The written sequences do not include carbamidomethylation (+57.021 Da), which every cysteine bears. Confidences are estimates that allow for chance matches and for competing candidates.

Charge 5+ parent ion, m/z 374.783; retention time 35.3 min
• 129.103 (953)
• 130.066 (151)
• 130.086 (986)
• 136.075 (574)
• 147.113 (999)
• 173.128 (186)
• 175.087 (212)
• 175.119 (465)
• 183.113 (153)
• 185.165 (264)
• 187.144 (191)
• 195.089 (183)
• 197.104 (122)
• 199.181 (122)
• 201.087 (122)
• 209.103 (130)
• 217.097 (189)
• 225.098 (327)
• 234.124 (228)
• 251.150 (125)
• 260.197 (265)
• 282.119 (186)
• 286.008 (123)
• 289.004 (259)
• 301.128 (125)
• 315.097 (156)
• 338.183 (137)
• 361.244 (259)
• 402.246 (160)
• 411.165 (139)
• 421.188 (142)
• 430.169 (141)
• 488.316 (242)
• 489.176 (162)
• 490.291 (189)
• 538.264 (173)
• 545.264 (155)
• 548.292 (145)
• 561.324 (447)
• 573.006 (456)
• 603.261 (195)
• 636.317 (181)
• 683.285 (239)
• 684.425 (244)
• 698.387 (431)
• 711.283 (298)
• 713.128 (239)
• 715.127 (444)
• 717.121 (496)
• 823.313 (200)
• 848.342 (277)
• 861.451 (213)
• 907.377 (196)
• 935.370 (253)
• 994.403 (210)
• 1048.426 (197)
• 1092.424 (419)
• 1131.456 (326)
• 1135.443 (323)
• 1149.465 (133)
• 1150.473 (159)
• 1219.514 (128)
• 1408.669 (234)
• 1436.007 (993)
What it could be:
1. LNFSHGSHEYHAETIK: 0.99
Bonds covered: 8 of 15 | Protein: Pyruvate kinase (A0A3Q0KH21) | Taxon: Schistosoma mansoni | Neutral mass: 1868.879 Da | Order not shown by the fragments: L1-S4, H5-E9
Fragment assignments:
y1-H2O	129.10
y1-NH3	130.09
imm Y	136.08
y1	147.11
y2	260.20
internal SHG	282.12
y3	361.24
internal GSHE	411.17
y4	490.29
y5	561.32
y6	698.39
y7	861.45
y12	1408.67

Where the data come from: Sample species: Schistosoma mansoni. Adult worms perfused from mice at 45 days, fixed in RNAlater, microdissected; sonicated, RapiGest denaturation, reduction/alkylation, trypsin digestion; nano-LC-MS/MS DDA on Q Exactive HF, Orbitrap Fusion (CID/HCD) or Q Exactive (geLC). Experimental condition: material: male head; time: adult, 45 days after mouse infection; sex: male. The digestion used trypsin.